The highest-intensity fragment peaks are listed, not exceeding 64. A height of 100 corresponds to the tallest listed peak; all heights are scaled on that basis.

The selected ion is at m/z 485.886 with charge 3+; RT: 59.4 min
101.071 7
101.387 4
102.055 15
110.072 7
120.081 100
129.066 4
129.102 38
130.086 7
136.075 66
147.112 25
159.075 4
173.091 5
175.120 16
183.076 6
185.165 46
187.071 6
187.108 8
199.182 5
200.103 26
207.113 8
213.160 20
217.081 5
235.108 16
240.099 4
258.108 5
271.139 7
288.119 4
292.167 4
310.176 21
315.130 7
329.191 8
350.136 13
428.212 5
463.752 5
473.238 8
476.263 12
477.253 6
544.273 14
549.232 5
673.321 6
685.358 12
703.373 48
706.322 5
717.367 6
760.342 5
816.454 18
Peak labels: 147.112 = y1 +K, 310.176 = y2 +Y, 473.238 = y3 +Y, 544.273 = y4 +A, 673.321 = y5 +E, 760.342 = y6 +S, 200.103 = b2 +AQ, 271.139 = b3 +A, 549.232 = b5 +YD, 129.102 = y1-H2O, 130.086 = y1-NH3, 292.167 = y2-H2O, 183.076 = b2-NH3, 207.113 = AY-CO internal, 217.081 = SE internal, 235.108 = AY internal, 288.119 = SEA internal, 350.136 = AYD internal, 101.071 = imm Q, 102.055 = imm E, 120.081 = imm F, 136.075 = imm Y
Likeliest peptide: AQAYDFSEAYYK 0.99
Formula: C68H90N14O22
Calculated monoisotopic mass: 1454.6354 Da
Share of listed intensity explained: 61%
Bond coverage: 9 of 11
Measured neutral mass: 1454.636 Da
Residues whose order the peaks leave open: A1-Q2, Y4-D5

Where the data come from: Sample from Streptococcus mutans serotype C. Recorded for this sample: material: cytoplasmic membrane; medium: Terleckyj defined medium; genotype: srtA deletion. Peptides were produced with trypsin as the protease. Acquisition was done on Q Exactive HF.